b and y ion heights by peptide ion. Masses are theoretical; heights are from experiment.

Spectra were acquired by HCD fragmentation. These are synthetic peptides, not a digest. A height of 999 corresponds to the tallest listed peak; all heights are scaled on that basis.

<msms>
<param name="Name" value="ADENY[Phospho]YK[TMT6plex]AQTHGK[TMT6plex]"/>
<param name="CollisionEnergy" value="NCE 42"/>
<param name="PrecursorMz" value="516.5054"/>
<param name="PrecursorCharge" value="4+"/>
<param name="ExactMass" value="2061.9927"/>
<m_z>187.071 285.682 336.206 376.276 409.924 433.297 435.753 464.278 545.288 583.303 614.382 671.404 799.462 870.500</m_z>
<RelativeIntensity>180 460 130 190 100 999 110 70 80 30 70 210 30 40</RelativeIntensity>
<ion>"b2" "y3++" "y4++" "y1" "y7+++" "y2" "y6++" "y8+++" "y9+++" "y10+++" "y7++" "y4" "y5" "y6"</ion>
</msms>

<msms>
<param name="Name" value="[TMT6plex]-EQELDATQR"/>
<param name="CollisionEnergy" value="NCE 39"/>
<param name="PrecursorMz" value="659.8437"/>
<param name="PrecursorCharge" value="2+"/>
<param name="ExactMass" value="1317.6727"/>
<m_z>175.119 303.178 359.213 404.225 475.262 487.271 590.289 616.314 703.373 729.398 832.416 844.425 915.462 960.474 1016.510 1144.568</m_z>
<RelativeIntensity>450 60 280 40 999 140 60 330 110 130 40 639 150 90 80 60</RelativeIntensity>
<ion>"y1" "y2" "b1" "y3" "y4" "b2" "y5" "b3" "y6" "b4" "y7" "b5" "b6" "y8" "b7" "b8"</ion>
</msms>

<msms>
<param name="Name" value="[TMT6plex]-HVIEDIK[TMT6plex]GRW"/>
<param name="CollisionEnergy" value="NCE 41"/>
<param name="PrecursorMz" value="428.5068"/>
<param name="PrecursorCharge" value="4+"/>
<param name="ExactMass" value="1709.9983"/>
<m_z>184.118 205.097 361.198 367.229 388.242 418.220 444.784 466.298 502.298 566.819 579.382 623.361 823.451</m_z>
<RelativeIntensity>70 30 10 999 20 40 90 310 50 110 20 40 10</RelativeIntensity>
<ion>"b1++" "y1" "y2" "b1" "y4++" "y3" "y5++" "b2" "y6++" "y7++" "b3" "y8++" "b5"</ion>
</msms>

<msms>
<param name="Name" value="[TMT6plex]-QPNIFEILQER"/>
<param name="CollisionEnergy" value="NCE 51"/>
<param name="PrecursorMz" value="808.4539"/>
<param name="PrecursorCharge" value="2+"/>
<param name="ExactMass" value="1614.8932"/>
<m_z>175.119 304.162 358.229 432.220 455.282 524.295 545.304 569.324 658.388 682.409 787.431 829.477 934.499 958.520 1258.679</m_z>
<RelativeIntensity>729 100 999 70 30 50 80 539 100 270 40 100 20 80 10</RelativeIntensity>
<ion>"y1" "y2" "b1" "y3" "b2" "y8++" "y4" "b3" "y5" "b4" "y6" "b5" "y7" "b6" "y10"</ion>
</msms>

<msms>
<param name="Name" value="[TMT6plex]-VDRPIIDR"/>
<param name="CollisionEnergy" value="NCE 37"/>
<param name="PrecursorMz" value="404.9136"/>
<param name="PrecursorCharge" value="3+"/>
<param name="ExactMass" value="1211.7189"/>
<m_z>175.119 290.146 300.687 307.187 329.239 349.213 385.238 403.230 405.755 442.751 444.266 462.297 516.314 519.811 613.367 810.503 884.495</m_z>
<RelativeIntensity>999 110 100 40 220 50 320 360 120 50 340 100 240 150 639 50 40</RelativeIntensity>
<ion>"y1" "y2" "b3++" "y5++" "b1" "b4++" "y6++" "y3" "b5++" "y7++" "b2" "b6++" "y4" "b7++" "y5" "b5" "y7"</ion>
</msms>

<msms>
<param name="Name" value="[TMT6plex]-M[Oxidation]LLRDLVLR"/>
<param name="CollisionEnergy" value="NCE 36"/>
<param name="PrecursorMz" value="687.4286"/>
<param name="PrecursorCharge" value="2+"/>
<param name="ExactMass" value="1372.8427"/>
<m_z>175.119 288.203 377.206 387.271 442.787 499.329 500.355 543.831 600.373 615.382 771.484 874.502 884.568 997.652 1086.654 1199.738</m_z>
<RelativeIntensity>999 70 30 30 30 110 839 30 40 210 20 150 20 80 30 100</RelativeIntensity>
<ion>"y1" "y2" "b1" "y3" "y7++" "y8++" "y4" "b7++" "b8++" "y5" "y6" "b5" "y7" "y8" "b7" "b8"</ion>
</msms>

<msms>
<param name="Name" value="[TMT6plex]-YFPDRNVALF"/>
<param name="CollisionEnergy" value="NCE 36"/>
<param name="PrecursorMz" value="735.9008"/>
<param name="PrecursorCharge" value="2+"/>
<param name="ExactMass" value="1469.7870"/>
<m_z>166.086 279.170 360.214 393.234 454.745 511.766 540.302 561.301 563.319 596.819 653.361 719.420 752.382 834.447 931.500 1022.526 1078.568 1121.594 1192.631</m_z>
<RelativeIntensity>160 130 30 759 290 320 999 350 30 839 430 829 669 30 709 40 549 80 140</RelativeIntensity>
<ion>"y1" "y2" "y6++" "b1" "b5++" "b6++" "b2" "b7++" "y5" "b8++" "b9++" "y6" "b4" "y7" "y8" "b6" "y9" "b7" "b8"</ion>
</msms>

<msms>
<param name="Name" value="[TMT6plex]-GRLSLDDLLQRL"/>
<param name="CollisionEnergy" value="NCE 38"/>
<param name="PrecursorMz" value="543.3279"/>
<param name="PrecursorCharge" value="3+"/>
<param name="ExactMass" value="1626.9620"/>
<m_z>132.102 222.150 278.692 288.203 322.208 378.750 416.262 436.264 493.777 529.346 550.319 606.861 642.430 670.890 671.396 757.457 872.484 985.568 986.547 1072.600 1099.631</m_z>
<RelativeIntensity>20 100 20 30 40 20 130 569 999 260 340 190 210 80 50 140 70 20 20 20 10</RelativeIntensity>
<ion>"y1" "b2++" "b3++" "y2" "b4++" "b5++" "y3" "b6++" "b7++" "y4" "b8++" "b9++" "y5" "b10++" "y11++" "y6" "y7" "y8" "b7" "y9" "b8"</ion>
</msms>

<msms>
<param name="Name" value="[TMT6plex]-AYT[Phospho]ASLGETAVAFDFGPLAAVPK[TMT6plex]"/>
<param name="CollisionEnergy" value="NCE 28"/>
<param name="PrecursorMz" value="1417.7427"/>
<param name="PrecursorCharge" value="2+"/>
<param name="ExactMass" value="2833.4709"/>
<m_z>376.276 464.271 473.328 572.397 643.434 645.285 714.471 716.322 803.354 916.438 924.608 981.629 1102.502 1128.698 1243.725 1274.587 1373.655 1390.793 1444.692 1461.830 1560.899 1591.761 1706.788 1732.984 1853.856 1919.048</m_z>
<RelativeIntensity>40 50 999 160 100 20 70 40 50 50 50 90 50 160 80 40 110 60 60 110 40 50 60 30 30 30</RelativeIntensity>
<ion>"y1" "b2" "y2" "y3" "y4" "b3" "y5" "b4" "b5" "b6" "y7" "y8" "b8" "y9" "y10" "b10" "b11" "y11" "b12" "y12" "y13" "b13" "b14" "y15" "b15" "y17"</ion>
</msms>

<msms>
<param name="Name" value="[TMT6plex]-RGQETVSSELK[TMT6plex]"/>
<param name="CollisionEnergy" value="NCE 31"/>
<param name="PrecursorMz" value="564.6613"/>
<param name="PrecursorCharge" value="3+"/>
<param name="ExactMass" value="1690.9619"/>
<m_z>350.701 376.276 401.224 450.759 489.360 494.275 537.791 602.312 618.402 658.854 700.394 705.434 792.466 801.442 891.535 900.510 992.583</m_z>
<RelativeIntensity>300 999 400 599 699 500 300 899 300 300 100 500 899 100 100 200 200</RelativeIntensity>
<ion>"b4++" "y1" "b5++" "b6++" "y2" "b7++" "b8++" "b9++" "y3" "b10++" "b4" "y4" "y5" "b5" "y6" "b6" "y7"</ion>
</msms>

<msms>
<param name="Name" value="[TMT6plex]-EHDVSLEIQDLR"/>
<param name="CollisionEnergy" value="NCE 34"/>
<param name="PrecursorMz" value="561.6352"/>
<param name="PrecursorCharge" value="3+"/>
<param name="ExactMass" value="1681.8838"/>
<m_z>175.119 248.639 288.203 306.153 322.690 355.687 359.213 399.203 403.230 455.745 496.272 520.267 531.289 611.299 644.373 710.367 773.415 797.399 886.499 910.483 973.531 1039.526 1072.600</m_z>
<RelativeIntensity>70 180 490 999 20 270 50 440 70 50 90 120 140 240 190 60 200 80 80 20 160 30 10</RelativeIntensity>
<ion>"y1" "b2++" "y2" "b3++" "y5++" "b4++" "b1" "b5++" "y3" "b6++" "b2" "b7++" "y4" "b3" "y5" "b4" "y6" "b5" "y7" "b6" "y8" "b7" "y9"</ion>
</msms>

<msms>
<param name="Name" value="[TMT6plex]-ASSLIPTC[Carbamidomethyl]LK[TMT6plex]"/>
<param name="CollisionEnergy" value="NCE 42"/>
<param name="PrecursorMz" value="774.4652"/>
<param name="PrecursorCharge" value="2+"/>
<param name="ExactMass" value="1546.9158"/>
<m_z>301.207 376.276 388.239 475.271 489.360 588.355 649.390 701.440 750.438 847.491 960.575 1059.571</m_z>
<RelativeIntensity>360 649 240 929 180 999 170 420 90 709 70 30</RelativeIntensity>
<ion>"b1" "y1" "b2" "b3" "y2" "b4" "y3" "b5" "y4" "y5" "y6" "b8"</ion>
</msms>

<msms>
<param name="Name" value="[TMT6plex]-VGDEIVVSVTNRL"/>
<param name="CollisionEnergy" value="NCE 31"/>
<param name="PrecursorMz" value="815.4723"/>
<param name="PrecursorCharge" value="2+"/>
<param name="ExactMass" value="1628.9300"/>
<m_z>288.203 329.239 345.201 386.260 501.287 503.294 602.362 630.330 689.394 743.414 749.925 788.462 842.482 887.531 941.551 1000.615 1028.583 1127.651 1129.658 1228.699 1301.706</m_z>
<RelativeIntensity>50 579 40 120 999 90 90 340 180 390 729 220 390 220 300 200 120 70 699 50 430</RelativeIntensity>
<ion>"y2" "b1" "y6++" "b2" "b3" "y4" "y5" "b4" "y6" "b5" "b12++" "y7" "b6" "y8" "b7" "y9" "b8" "b9" "y10" "b10" "y12"</ion>
</msms>